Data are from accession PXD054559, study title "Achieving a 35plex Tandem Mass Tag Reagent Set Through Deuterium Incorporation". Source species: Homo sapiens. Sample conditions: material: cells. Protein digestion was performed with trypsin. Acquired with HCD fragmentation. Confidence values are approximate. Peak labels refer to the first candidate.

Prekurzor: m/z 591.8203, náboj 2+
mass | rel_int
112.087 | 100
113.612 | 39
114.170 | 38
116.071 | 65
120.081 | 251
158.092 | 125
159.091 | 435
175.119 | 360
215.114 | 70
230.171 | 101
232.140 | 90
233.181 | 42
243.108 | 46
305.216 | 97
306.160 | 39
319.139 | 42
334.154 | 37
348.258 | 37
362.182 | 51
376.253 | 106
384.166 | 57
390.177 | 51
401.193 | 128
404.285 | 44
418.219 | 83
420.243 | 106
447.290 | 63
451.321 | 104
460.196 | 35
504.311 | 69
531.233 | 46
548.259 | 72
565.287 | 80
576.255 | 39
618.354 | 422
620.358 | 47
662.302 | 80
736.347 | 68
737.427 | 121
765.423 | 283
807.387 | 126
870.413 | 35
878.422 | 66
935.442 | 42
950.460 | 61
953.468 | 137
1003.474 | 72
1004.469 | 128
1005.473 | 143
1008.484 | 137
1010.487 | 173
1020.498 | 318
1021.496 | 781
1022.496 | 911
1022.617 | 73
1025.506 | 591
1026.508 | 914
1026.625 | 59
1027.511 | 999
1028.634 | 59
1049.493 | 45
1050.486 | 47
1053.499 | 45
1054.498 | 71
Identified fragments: 159.091 = imm. W, 618.354 = b4, 175.119 = y1, 765.423 = b5, 120.081 = imm. F, 401.193 = y3-17, 807.387 = y7, 158.092 = y1-17, 737.427 = a5, 376.253 = b1, 112.087 = imm. R-17, 305.216 = intact tag, 232.140 = y2, 418.219 = y3, 565.287 = y4, 662.302 = y5-17, 548.259 = y4-17, 215.114 = y2-17, 504.311 = b3, 736.347 = y6, 447.290 = b2, 390.177 = int AGNF, 243.108 = int AGN, 319.139 = int GNF, 348.258 = a1
Best candidate: [+304.2071]-AAGNFWGR, very high, 99%
Mods: a TMTpro tag on the N-terminus | Formula: C48[13C]7H80N14[15N]2O13 | Theoretical neutral mass: 1181.6266 Da | Precursor mass error: -0.5 ppm | Backbone bonds with an ion: 7 of 7 | From protein: Ornithine aminotransferase, mitochondrial (OAT, P04181) | Residues: 173-180 | Stretches of unproven order: none